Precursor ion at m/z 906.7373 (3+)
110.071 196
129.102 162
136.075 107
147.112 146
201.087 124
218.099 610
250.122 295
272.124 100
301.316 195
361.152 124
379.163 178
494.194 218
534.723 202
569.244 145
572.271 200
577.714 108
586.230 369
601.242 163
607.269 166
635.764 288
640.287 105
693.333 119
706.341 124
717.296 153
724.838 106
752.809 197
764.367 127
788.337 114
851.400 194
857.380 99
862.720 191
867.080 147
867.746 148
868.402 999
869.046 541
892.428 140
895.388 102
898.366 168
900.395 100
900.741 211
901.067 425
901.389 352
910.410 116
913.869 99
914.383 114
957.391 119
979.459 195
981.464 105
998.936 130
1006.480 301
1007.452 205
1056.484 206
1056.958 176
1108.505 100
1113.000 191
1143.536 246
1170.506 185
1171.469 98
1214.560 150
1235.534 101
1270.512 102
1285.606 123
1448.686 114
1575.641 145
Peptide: N(+0.98)HRESNSNQCVYAAHNSVVIDECK 40%; or NHRESN(+0.98)SNQCVYAAHNSVVIDECK 30%; or NHRESNSN(+0.98)QCVYAAHNSVVIDECK 25%
Interpreted peaks, taking the likeliest candidate:
Imm-H: 110.07
y1-H2O: 129.10
Imm-Y: 136.08
y1: 147.11
y2: 250.12
y3-H2O: 361.15
y3: 379.16
y4: 494.19
b9++: 534.72
y10++: 572.27
b10-NH3++: 577.71
b10++: 586.23
y5: 607.27
b11++: 635.76
y6: 706.34
b12++: 717.30
y13++: 724.84
b13++: 752.81
b14++: 788.34
y8: 892.43
prec-H2O+++: 900.74
prec-NH3+++: 901.07
b16++: 913.87
b17++: 957.39
y18-H2O++: 981.46
y9: 1006.48
b19++: 1056.48
b20++: 1113.00
y10: 1143.54
b21++: 1170.51
b10: 1171.47
y11: 1214.56
b11: 1270.51
y12: 1285.61
y13: 1448.69
b14: 1575.64

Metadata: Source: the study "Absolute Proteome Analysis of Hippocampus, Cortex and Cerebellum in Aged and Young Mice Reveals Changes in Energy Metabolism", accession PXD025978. Species of origin: Mus musculus. Recorded for this sample: strain: C57BL/10J; extract: SDS lysate, MED FASP LysC and trypsin digest. Enzyme used for proteolysis: trypsin. MS2 spectra: HCD, acquired on Q Exactive HF.